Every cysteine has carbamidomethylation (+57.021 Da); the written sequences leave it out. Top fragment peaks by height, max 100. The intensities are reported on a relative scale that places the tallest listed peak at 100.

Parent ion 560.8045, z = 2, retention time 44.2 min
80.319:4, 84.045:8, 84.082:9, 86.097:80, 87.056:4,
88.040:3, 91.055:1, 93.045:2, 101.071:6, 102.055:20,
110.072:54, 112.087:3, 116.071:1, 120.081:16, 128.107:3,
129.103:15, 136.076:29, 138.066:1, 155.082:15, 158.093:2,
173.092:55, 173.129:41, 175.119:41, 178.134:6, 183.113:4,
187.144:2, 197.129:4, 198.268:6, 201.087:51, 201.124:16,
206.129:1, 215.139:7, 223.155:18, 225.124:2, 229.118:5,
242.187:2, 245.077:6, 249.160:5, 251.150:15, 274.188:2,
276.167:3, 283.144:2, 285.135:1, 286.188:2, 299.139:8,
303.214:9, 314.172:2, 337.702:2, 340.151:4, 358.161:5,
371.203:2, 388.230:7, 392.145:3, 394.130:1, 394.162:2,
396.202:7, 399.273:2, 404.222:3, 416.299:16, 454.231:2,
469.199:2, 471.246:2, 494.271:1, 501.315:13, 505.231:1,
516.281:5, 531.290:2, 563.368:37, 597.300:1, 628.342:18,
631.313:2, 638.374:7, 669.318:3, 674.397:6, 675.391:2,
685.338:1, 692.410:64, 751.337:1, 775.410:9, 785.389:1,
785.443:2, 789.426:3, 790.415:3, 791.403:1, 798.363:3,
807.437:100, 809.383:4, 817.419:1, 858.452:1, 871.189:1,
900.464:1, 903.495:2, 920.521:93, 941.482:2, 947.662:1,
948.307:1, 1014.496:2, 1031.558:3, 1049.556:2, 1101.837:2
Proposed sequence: AELDEFLKR
Estimated probability: 0.99
Lower-ranked matches: -
Formula: C50H81N13O16 | Calculated mass: 1119.5924 Da | Matched intensity: 65% | Backbone bonds with an ion: 8 of 8 | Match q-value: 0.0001 | Protein match: 40S ribosomal protein S3 (C4Q4Q6) | Measured neutral mass: 1119.594 Da | Order taken from the database: none
Peak assignments:
- y6, 807.44
- y7, 920.52
- immonium L/I, 86.10
- y5, 692.41
- a2, 173.09
- b2, 201.09
- y1, 175.12
- y4, 563.37
- immonium E, 102.06
- int. LD-CO, 201.12
- immonium F, 120.08
- y3, 416.30
- y2, 303.21
- immonium K-NH3, 84.08
- immonium E-H2O, 84.05
- int. DE, 245.08
- y5-H2O, 674.40
- int. LD, 229.12
- int. ELD, 358.16
- y8-H2O 2+, 516.28
- int. ELD-H2O, 340.15
- int. DEF, 392.15
- immonium D, 88.04
- immonium R-NH3, 112.09
- y8-H2O, 1031.56
- y6-H2O, 789.43
- y6-NH3, 790.42
- y6 2+, 404.22
- y8, 1049.56
- int. LK, 242.19
- y2-NH3, 286.19
- y7-NH3, 903.50
- y3-NH3, 399.27
- y1-NH3, 158.09
- b3, 314.17
- y5-H2O 2+, 337.70
- int. LDEF, 505.23
Another precursor seems to contribute: HLYYSNDFHINVR (3+), giving b2 251.15, y2 274.19, y3 388.23, y4 501.32, y5 638.37, y6 785.44, y7 900.46

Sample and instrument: Source species: Schistosoma mansoni. Sample conditions: material: esophageal fragment; time: adult, 45 days after mouse infection. The peptides come from proteins digested with trypsin.